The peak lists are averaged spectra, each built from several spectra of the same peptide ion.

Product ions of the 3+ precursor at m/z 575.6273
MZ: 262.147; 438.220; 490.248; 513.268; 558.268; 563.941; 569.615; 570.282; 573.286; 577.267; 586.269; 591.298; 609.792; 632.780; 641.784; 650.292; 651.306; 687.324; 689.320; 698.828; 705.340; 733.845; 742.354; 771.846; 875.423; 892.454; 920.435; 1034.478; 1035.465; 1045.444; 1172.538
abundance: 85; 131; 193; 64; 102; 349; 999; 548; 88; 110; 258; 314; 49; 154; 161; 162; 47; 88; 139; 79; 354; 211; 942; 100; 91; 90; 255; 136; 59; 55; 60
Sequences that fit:
1. QIALQHNSQNTEVSR (0.99)
Mods: none
Formula: C70H117N25O26
Calculated monoisotopic mass: 1723.8602 Da
Intensity explained: 74%
Bonds covered: 10 of 14
Order taken from the database: Q1-I2, A3-L4, E12-V13, S14-R15
Explained peaks:
precursor-H2O+++ 569.615
y13++ 742.354
y6 705.340
y5 591.298
y10++ 586.269
y8 920.435
y13-NH3++ 733.845
y4 490.248
y11++ 650.292
y11-NH3++ 641.784
y9 1034.478
b8-NH3++ 438.220
y10-H2O++ 577.267
b8-NH3 875.423
b8 892.454
y6-H2O 687.324
y5-H2O 573.286
y2 262.147
y9 M+1 1035.465
b11-NH3++ 609.792

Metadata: This one is from Zea mays. Fragmentation | CID.